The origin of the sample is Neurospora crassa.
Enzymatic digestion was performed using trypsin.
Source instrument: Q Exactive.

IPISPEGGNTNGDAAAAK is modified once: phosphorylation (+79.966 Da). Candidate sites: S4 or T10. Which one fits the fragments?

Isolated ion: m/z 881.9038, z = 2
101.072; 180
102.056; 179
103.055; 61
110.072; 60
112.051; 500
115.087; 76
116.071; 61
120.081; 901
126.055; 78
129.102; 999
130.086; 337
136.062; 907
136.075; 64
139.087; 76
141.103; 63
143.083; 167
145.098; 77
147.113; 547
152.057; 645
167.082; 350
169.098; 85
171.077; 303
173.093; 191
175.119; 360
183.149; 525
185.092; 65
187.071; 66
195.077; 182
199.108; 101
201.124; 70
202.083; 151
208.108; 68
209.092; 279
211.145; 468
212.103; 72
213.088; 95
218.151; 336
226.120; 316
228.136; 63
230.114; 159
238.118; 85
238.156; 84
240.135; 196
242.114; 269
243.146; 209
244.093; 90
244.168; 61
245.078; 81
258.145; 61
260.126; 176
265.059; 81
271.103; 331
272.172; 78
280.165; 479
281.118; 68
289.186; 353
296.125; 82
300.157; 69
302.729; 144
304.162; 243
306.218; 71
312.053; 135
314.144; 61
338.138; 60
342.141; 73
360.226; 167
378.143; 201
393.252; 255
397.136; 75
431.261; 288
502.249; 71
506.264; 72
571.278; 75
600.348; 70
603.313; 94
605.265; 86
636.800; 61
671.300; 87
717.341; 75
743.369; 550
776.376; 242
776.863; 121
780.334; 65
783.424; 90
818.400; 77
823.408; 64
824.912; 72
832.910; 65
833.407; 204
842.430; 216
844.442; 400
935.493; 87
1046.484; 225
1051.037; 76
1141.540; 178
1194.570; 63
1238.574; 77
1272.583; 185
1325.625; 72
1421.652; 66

The modification must be on S4, not on T10, to fit y9+ at 818.400, y12+ at 1046.484 and y14+ at 1272.583. S4 is the site: IPIS[Phospho]PEGGNTNGDAAAAK.

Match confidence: 98%
Peak labels: 102.056 -> immonium E, 129.102 -> y1-H2O+, 130.086 -> y1-NH3+, 147.113 -> y1+, 183.149 -> a2+, 201.124 -> y2-NH3+, 211.145 -> b2+, 218.151 -> y2+, 244.093 -> int EGG, 289.186 -> y3+, 306.218 -> b3-H2O+, 360.226 -> y4+, 378.143 -> int PIS[Phospho], 393.252 -> b4-H3PO4+, 431.261 -> y5+, 603.313 -> y7+, 636.800 -> y14++, 671.300 -> y15-H3PO4++, 717.341 -> y8+, 776.376 -> y17-H3PO4++, 818.400 -> y9+, 832.910 -> prec-H3PO4++, 1046.484 -> y12+, 1272.583 -> y14+